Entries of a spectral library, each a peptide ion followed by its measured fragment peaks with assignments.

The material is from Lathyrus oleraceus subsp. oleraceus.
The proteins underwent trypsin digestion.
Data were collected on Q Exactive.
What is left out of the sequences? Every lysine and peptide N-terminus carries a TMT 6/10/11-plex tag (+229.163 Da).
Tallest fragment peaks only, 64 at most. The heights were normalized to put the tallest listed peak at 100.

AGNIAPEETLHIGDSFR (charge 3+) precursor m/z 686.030
110.072 ... 57 "imm. H"
120.081 ... 11 "imm. F"
136.076 ... 18
158.092 ... 6 "y1-NH3+"
166.061 ... 6
175.119 ... 22 "y1+"
186.153 ... 4
199.107 ... 13 "int PE-CO"
207.113 ... 5 "int SF-CO"
213.087 ... 4
223.155 ... 19 "int LH-CO"
227.103 ... 21 "int PE"
230.170 ... 36 "tag ion"
235.108 ... 4 "int SF"
235.119 ... 9
248.181 ... 3
251.150 ... 10 "int LH"
253.247 ... 55
255.255 ... 48
257.262 ... 25
259.269 ... 22
267.108 ... 3
273.213 ... 4 "a1+"
301.207 ... 6 "b1+"
305.160 ... 4 "y2-NH3+"
315.259 ... 6
322.187 ... 4 "y2+"
352.198 ... 4 "int TLH"
356.145 ... 10 "int PEE"
358.229 ... 9 "b2+"
361.150 ... 4
376.276 ... 12
382.135 ... 6
409.219 ... 45 "y3+"
439.182 ... 10
444.277 ... 10 "a3+"
458.281 ... 4
472.272 ... 100 "b3+"
557.360 ... 43 "a4+"
564.243 ... 4 "y5-NH3+"
581.268 ... 29 "y5+"
585.356 ... 58 "b4+"
616.350 ... 7
621.341 ... 6
628.398 ... 9 "a5+"
656.393 ... 77 "b5+"
672.380 ... 4
682.383 ... 4
694.351 ... 34 "y6+"
729.435 ... 9
831.409 ... 25 "y7+"
842.513 ... 4
882.482 ... 6 "b7+"
899.440 ... 9
945.490 ... 5
977.604 ... 4
1011.525 ... 8 "b8+"
1045.550 ... 5 "y9+"
1094.572 ... 6 "b9-H2O+"
1156.575 ... 4 "y10-H2O+"
1303.635 ... 5 "y11+"
1370.782 ... 19
1400.693 ... 11 "y12+"
1748.805 ... 7
How sure: 99%

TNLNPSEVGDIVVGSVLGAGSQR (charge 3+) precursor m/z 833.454
110.072 ... 8
120.081 ... 6
136.076 ... 5
158.092 ... 3 "y1-NH3+"
167.081 ... 9 "int PS-H2O"
171.149 ... 4 "int VV-CO"
175.119 ... 17 "y1+"
185.092 ... 4 "int PS"
199.144 ... 3 "int VV"
201.124 ... 7 "int EV-CO"
226.119 ... 9
229.118 ... 4 "int EV"
230.171 ... 21 "tag ion"
253.247 ... 27
255.254 ... 23
257.261 ... 18
259.267 ... 16
272.123 ... 11 "int VGD"
286.151 ... 4 "y2-NH3+"
296.124 ... 12 "int PSE-H2O"
313.188 ... 5
314.135 ... 4 "int PSE"
325.187 ... 4 "int LNP"
331.218 ... 4 "b1+"
333.692 ... 3
336.697 ... 5
352.198 ... 4
376.275 ... 12
423.196 ... 7
430.204 ... 3 "y4-NH3+"
431.204 ... 5
445.261 ... 15 "b2+"
447.232 ... 6 "y4+"
475.743 ... 4
489.361 ... 4
504.770 ... 3
518.267 ... 5 "y5+"
530.351 ... 10 "a3+"
558.263 ... 3 "y6-NH3+"
558.345 ... 23 "b3+"
575.289 ... 29 "y6+"
585.252 ... 13 "int PSEVGD"
600.330 ... 6
603.338 ... 4
644.394 ... 6 "a4+"
672.388 ... 100 "b4+"
688.373 ... 24 "y7+"
731.395 ... 5
779.416 ... 6
787.445 ... 5 "y8+"
821.437 ... 12
838.463 ... 20 "b6-H2O+"
856.473 ... 11 "b6+"
874.475 ... 13 "y9+"
931.497 ... 41 "y10+"
944.505 ... 4
956.507 ... 3
967.501 ... 20 "b7-H2O+"
985.516 ... 40 "b7+"
1030.563 ... 25 "y11+"
1084.587 ... 7 "b8+"
1129.634 ... 15 "y12+"
1239.615 ... 3 "b10-NH3+"
1256.634 ... 38 "b10+"
How sure: 99%

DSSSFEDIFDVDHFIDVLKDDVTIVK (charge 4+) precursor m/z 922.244
110.072 ... 38 "imm. H"
120.081 ... 39 "imm. F"
136.076 ... 5
175.119 ... 8
201.123 ... 5 "int VT"
225.098 ... 6 "int DH-CO"
229.120 ... 5 "int DI"
230.170 ... 36 "tag ion"
233.165 ... 4
235.109 ... 5 "int SF"
245.077 ... 4 "int ED"
253.093 ... 10 "int DH"
253.248 ... 56
255.255 ... 67
257.140 ... 7 "int HF-CO"
257.262 ... 58
259.268 ... 46
263.103 ... 5 "int FD"
285.134 ... 8 "int HF"
312.155 ... 5
345.197 ... 12 "b1+"
352.161 ... 5 "int VDH"
376.187 ... 7 "int DIF"
376.275 ... 33 "y1+"
392.145 ... 4 "int FED"
400.161 ... 8 "int DHF"
473.247 ... 30
475.344 ... 18 "y2+"
519.261 ... 9 "b3+"
571.366 ... 4
588.281 ... 10 "b4-H2O+"
588.426 ... 6 "y3+"
606.293 ... 22 "b4+"
626.443 ... 4
661.373 ... 6
686.393 ... 34
689.474 ... 7 "y4+"
725.366 ... 7 "a5+"
744.972 ... 4 "y9++"
753.362 ... 15 "b5+"
760.440 ... 6
783.444 ... 14
788.543 ... 11 "y5+"
800.471 ... 4
831.479 ... 11
882.407 ... 14 "b6+"
903.572 ... 5 "y6+"
915.497 ... 4
931.548 ... 4
997.432 ... 100 "b7+"
997.537 ... 7
1018.600 ... 4 "y7+"
1028.583 ... 5
1059.596 ... 4
1066.563 ... 10
1085.575 ... 4 "y24+++"
1110.520 ... 18 "b8+"
1372.616 ... 28 "b10+"
1586.706 ... 9 "b12+"
1588.008 ... 15 "y10+"
1703.043 ... 19 "y11+"
1723.766 ... 10 "b13+"
1816.123 ... 24 "y12+"
1963.189 ... 21 "y13+"
How sure: 99%